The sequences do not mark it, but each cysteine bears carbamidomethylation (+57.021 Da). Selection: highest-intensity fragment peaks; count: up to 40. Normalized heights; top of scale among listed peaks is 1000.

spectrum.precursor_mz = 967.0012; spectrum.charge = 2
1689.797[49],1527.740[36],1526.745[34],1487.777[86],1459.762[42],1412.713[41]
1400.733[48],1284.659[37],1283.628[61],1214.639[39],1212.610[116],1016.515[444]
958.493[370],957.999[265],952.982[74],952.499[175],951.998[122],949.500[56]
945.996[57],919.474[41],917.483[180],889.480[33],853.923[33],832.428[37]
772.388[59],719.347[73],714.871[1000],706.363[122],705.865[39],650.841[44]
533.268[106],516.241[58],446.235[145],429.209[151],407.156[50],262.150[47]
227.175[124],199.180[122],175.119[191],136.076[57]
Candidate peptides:
1. ILYDQAGRPSLWSPSSR (0.99)
Modifications: none
Molecular formula: C86H133N25O26
Calculated mass: 1931.9854 Da
Precursor error: +1.3 ppm
Matched intensity: 85%
Order not fixed by the main ion series: A6-R8, P9-S10, P14-S15
Assignments: 136.076 (imm(Y)), 175.119 (y1), 199.180 (a2), 227.175 (b2), 262.150 (y2), 407.156 (int YDQ), 429.209 (y4-NH3), 446.235 (y4), 516.241 (y5-NH3), 533.268 (y5), 650.841 (y12²⁺), 705.865 (y13-H2O²⁺), 706.363 (y13-NH3²⁺), 714.871 (y13²⁺), 719.347 (y6), 772.388 (y14²⁺), 832.428 (y7), 853.923 (y15²⁺), 917.483 (b8), 957.999 (prec-H2O²⁺), 958.493 (prec-NH3²⁺), 1016.515 (y9), 1212.610 (y11-NH3), 1400.733 (b12), 1459.762 (a13), 1487.777 (b13), 1526.745 (y14-NH3), 1527.740 (y14-NH3 13C), 1689.797 (y15-NH3)

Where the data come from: Sample details: run type: standard. Fragmentation: HCD. Source: synthetic peptides.